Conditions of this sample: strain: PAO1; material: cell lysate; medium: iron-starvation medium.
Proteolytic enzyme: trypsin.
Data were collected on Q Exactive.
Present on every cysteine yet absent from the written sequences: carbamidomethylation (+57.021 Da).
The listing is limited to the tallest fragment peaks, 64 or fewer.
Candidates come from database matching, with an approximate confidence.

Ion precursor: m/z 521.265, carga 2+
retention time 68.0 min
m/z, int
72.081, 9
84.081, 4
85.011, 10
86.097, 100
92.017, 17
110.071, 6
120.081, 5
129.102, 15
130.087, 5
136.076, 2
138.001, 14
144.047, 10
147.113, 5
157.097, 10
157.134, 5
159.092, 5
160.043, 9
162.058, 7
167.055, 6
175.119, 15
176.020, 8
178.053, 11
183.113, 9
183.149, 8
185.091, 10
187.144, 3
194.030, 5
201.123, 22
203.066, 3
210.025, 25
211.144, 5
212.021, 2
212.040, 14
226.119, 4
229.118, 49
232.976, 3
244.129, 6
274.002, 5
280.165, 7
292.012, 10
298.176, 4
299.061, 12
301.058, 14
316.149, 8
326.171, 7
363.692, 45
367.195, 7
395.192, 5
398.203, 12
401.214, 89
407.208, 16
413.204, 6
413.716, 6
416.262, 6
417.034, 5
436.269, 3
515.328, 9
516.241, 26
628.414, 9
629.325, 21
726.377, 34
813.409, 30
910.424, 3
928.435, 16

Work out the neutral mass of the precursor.
M = (m/z − 1.00728) × 2 = 1040.515 Da.

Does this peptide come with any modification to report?
The answer is no.

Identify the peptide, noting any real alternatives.
IDSPLDPER (confident)

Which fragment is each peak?
| m/z | ion |
|---|---|
| 86.097 | imm L/I |
| 401.214 | y(3) |
| 229.118 | b(2) |
| 363.692 | y(6)++ |
| 726.377 | y(6) |
| 813.409 | y(7) |
| 516.241 | y(4) |
| 201.123 | a(2) |
| 629.325 | y(5) |
| 407.208 | y(7)++ |
| 928.435 | y(8) |
| 175.119 | y(1) |
| 398.203 | y(7)-H2O++ |
| 185.091 | internal SP |
| 157.097 | internal SP-CO |
| 183.149 | internal PL-CO |
| 316.149 | b(3) |
| 326.171 | internal PLD |
| 280.165 | internal SPL-H2O |
| 413.204 | b(4) |
| 211.144 | internal PL |
| 395.192 | b(4)-H2O |
| 298.176 | internal SPL |
| 203.066 | internal DS |
| 910.424 | y(8)-H2O |

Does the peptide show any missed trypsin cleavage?
No missed cleavages.